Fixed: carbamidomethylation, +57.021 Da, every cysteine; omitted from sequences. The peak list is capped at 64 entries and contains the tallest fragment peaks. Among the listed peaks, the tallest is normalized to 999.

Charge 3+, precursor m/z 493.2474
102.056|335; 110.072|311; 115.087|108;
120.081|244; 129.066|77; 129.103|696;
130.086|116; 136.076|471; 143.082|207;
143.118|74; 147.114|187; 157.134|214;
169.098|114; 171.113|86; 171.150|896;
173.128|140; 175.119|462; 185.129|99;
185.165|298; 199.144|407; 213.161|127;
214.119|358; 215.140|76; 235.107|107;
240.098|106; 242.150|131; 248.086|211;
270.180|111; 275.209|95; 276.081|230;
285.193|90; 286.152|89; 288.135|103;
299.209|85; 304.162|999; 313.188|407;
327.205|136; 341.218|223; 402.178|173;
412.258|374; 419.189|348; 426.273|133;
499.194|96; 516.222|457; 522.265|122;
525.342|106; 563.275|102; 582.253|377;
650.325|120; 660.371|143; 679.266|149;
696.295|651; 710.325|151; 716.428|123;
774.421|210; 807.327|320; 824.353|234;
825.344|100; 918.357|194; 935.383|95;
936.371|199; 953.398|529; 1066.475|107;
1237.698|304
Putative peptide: VVAAAIEQNYDER, probability 0.99
Modified residues: none
Bond coverage: 11 of 12
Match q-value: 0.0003
Neutral mass: 1476.720 Da
Peaks accounted for: y1 (175.119), y2 (304.162), y3 (419.189), y4 (582.253), y5 (696.295), y6 (824.353), y7 (953.398), y8 (1066.475), b2 (199.144), b3 (270.180), b4 (341.218), b5 (412.258), b6 (525.342), y2-H2O (286.152), y5-NH3 (679.266), y6-NH3 (807.327), y7-H2O (935.383), y7-NH3 (936.371), a2 (171.150), int(AA-CO) (115.087), int(AA) (143.082), int(VA-CO) (143.118), int(AI-CO) (157.134), int(VA) (171.113), int(AI) (185.129), int(AAA) (214.119), int(VAA) (242.150), int(VAAA) (313.188), int(AAAI) (327.205), imm E (102.056), imm Y (136.076)

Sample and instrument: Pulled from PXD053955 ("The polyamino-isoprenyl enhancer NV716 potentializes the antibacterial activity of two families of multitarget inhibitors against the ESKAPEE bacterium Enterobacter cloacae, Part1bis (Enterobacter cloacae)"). This sample is of Enterobacter cloacae origin. Digestion enzyme: trypsin. These spectra were measured on Q Exactive Plus. Fragment m/z values are singly charged equivalents where a charge could be assigned, and as recorded otherwise.